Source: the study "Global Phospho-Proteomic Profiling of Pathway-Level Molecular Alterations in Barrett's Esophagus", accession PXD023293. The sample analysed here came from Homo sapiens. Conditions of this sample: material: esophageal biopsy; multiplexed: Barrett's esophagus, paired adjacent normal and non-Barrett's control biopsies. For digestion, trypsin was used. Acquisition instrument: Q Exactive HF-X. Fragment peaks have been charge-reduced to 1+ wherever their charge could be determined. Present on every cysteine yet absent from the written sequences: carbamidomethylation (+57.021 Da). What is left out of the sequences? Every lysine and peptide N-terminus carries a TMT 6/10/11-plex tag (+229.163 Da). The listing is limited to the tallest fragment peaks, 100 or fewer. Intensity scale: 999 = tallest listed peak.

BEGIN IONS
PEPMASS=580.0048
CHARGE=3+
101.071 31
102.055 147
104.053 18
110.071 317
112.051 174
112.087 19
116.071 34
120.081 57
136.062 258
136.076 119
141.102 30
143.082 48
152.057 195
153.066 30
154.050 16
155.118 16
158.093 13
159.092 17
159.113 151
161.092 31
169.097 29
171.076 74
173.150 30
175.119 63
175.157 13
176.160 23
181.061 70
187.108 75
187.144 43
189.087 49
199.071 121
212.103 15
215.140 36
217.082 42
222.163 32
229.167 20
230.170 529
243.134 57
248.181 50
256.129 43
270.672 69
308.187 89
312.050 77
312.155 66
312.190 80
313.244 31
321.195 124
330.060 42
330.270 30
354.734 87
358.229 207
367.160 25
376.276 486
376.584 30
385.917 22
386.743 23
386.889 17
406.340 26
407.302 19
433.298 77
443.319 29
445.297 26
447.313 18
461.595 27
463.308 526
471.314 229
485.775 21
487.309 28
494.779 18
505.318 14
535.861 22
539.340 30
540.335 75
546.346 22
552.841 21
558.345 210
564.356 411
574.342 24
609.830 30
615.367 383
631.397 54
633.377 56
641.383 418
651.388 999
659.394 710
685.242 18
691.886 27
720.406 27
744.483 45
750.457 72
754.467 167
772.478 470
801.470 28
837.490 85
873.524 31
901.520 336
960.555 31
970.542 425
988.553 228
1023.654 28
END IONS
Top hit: QISTLESVSTSK
Estimated probability: 99%
Calculated monoisotopic mass: 1736.9926 Da
Precursor mass error: -0.0 ppm
Cleavages seen: 11 of 11
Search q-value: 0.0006
Organism: Homo sapiens
Neutral mass: 1736.993 Da
Residues whose order the peaks leave open: none
Fragment ions:
- y1, 376.276
- y2, 463.308
- y3, 564.356
- y4, 651.388
- y5, 750.457
- y6, 837.490
- b1, 358.229
- b2, 471.314
- b3, 558.345
- b4, 659.394
- b5, 772.478
- b6, 901.520
- b7, 988.553
- y2-H2O, 445.297
- y3-H2O, 546.346
- y4-H2O, 633.377
- b3-H2O, 540.335
- b4-H2O, 641.383
- b5-H2O, 754.467
- b7-H2O, 970.542
- a2, 443.319
- a4, 631.397
- a5, 744.483
- a6, 873.524
- a7, 960.555
- int SV-CO, 159.113
- int ST-CO, 161.092
- int SV-H2O, 169.097
- int ST-H2O, 171.076
- int SV, 187.108
- int TL-CO, 187.144
- int ST, 189.087
- int ES-H2O, 199.071
- int TL, 215.140
- int ES, 217.082
- int LE, 243.134
- Imm-Q, 101.071
- Imm-E, 102.055
- tag ion, 230.170